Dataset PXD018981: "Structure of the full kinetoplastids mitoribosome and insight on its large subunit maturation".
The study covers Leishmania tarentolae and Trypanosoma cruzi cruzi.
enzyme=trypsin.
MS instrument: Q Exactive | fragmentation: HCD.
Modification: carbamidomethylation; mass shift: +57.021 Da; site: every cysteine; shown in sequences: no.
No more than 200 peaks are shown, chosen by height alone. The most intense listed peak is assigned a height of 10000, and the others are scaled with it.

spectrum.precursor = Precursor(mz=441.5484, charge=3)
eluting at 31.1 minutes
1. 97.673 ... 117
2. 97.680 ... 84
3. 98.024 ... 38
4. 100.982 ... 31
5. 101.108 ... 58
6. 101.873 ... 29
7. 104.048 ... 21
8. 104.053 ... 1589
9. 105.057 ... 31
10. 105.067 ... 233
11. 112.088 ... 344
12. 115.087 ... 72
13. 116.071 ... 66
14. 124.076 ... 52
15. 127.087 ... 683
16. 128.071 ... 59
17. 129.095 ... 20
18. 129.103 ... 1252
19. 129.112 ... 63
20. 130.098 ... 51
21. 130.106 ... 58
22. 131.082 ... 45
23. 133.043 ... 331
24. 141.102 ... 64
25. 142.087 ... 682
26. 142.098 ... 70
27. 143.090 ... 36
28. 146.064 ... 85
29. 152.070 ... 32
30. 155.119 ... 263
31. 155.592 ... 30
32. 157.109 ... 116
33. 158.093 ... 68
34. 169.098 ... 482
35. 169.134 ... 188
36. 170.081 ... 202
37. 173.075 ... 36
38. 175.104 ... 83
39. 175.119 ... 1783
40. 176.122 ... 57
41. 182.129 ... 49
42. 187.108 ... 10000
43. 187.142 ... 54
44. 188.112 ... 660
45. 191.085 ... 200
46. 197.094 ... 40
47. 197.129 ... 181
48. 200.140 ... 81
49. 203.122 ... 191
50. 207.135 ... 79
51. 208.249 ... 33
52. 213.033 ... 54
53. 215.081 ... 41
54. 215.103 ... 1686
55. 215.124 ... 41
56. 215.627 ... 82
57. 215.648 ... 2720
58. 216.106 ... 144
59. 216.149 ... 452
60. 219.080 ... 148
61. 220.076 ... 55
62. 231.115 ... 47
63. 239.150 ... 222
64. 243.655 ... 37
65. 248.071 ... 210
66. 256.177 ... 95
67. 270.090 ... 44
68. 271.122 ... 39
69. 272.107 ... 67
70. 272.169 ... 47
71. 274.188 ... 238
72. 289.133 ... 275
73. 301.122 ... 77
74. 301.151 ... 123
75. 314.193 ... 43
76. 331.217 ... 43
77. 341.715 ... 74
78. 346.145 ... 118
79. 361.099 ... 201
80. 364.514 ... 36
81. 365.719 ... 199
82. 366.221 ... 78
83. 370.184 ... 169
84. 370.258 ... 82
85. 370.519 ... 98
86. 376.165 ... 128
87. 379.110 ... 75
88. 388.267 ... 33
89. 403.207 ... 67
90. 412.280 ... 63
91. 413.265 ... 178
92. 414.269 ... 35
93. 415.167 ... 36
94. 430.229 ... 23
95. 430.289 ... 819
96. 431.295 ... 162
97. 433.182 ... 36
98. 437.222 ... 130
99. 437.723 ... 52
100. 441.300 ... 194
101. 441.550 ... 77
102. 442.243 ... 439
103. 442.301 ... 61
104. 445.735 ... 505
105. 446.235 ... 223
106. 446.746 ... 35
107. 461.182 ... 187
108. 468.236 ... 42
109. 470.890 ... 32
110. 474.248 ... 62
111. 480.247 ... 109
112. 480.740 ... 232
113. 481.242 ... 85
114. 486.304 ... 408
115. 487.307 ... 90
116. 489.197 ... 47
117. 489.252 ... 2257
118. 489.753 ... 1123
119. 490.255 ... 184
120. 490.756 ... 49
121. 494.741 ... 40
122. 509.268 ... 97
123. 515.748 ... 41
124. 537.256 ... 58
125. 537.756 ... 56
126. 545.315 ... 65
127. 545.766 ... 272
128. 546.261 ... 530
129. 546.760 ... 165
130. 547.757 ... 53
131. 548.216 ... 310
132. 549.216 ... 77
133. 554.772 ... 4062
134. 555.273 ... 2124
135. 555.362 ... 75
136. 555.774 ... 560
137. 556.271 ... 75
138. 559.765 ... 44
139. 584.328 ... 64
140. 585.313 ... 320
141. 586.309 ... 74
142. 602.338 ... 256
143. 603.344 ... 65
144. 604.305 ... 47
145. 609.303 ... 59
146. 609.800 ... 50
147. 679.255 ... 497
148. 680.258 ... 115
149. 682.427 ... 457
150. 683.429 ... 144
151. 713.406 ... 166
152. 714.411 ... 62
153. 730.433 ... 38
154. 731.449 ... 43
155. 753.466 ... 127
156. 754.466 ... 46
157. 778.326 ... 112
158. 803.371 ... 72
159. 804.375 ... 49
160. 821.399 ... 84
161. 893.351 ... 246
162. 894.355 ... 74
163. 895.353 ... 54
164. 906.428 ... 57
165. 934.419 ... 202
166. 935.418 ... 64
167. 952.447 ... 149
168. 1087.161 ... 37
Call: DVMSCKGDVRR
Confidence in the match: high, 99%
Close rivals: n/a
Monoisotopic mass: 1321.6231 Da; Intensity explained: 77%; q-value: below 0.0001; From protein: Uncharacterized protein (LtaPh_2409400, A0A640KIQ3); Location: 128-138; Organism: Leishmania tarentolae; Neutral mass: 1321.623 Da; Order not shown by the fragments: none
Annotation: 175.119 = y1 | 331.217 = y2 | 430.289 = y3 | 215.648 = y3^2 | 545.315 = y4 | 602.338 = y5 | 730.433 = y6 | 365.719 = y6^2 | 445.735 = y7^2 | 489.252 = y8^2 | 554.772 = y9^2 | 370.184 = y9^3 | 604.305 = y10^2 | 403.207 = y10^3 | 215.103 = b2 | 346.145 = b3 | 778.326 = b7 | 893.351 = b8 | 157.109 = y1-H2O | 158.093 = y1-NH3 | 314.193 = y2-NH3 | 412.280 = y3-H2O | 413.265 = y3-NH3 | 207.135 = y3-NH3^2 | 584.328 = y5-H2O | 585.313 = y5-NH3 | 713.406 = y6-NH3 | 437.222 = y7-NH3^2 | 480.247 = y8-H2O^2 | 480.740 = y8-NH3^2 | 545.766 = y9-H2O^2 | 546.261 = y9-NH3^2 | 197.094 = b2-H2O | 415.167 = b4-H2O | 187.108 = a2 | 441.550 = p^3 | 191.085 = internal MS-CO | 203.122 = internal VM-CO | 219.080 = internal MS | 220.076 = internal SC-CO | 231.115 = internal VM | 248.071 = internal SC | 256.177 = internal VR | 289.133 = internal CK | 301.151 = internal KGD | 361.099 = internal MSC-H2O | 376.165 = internal SCK | 379.110 = internal MSC | 461.182 = internal CKGD | 101.108 = Imm-K | 104.053 = Imm-M | 112.088 = Imm-R-NH3 | 129.112 = Imm-R | 133.043 = Imm-C(cam) | 105.057 = Imm-M isotope | 176.122 = y1 isotope | 188.112 = a2 isotope | 216.149 = y3^2 isotope | 366.221 = y6^2 isotope | 370.519 = y9^3 isotope | 414.269 = y3-NH3 isotope | 431.295 = y3 isotope | 437.723 = y7-NH3^2 isotope | 446.235 = y7^2 isotope | 481.242 = y8-NH3^2 isotope | 489.753 = y8^2 isotope | 490.255 = y8^2 2nd isotope | 490.756 = y8^2 3rd isotope | 546.760 = y9-NH3^2 isotope | 555.273 = y9^2 isotope | 555.774 = y9^2 2nd isotope | 556.271 = y9^2 3rd isotope | 603.344 = y5 isotope | 714.411 = y6-NH3 isotope | 894.355 = b8 isotope | 895.353 = b8 2nd isotope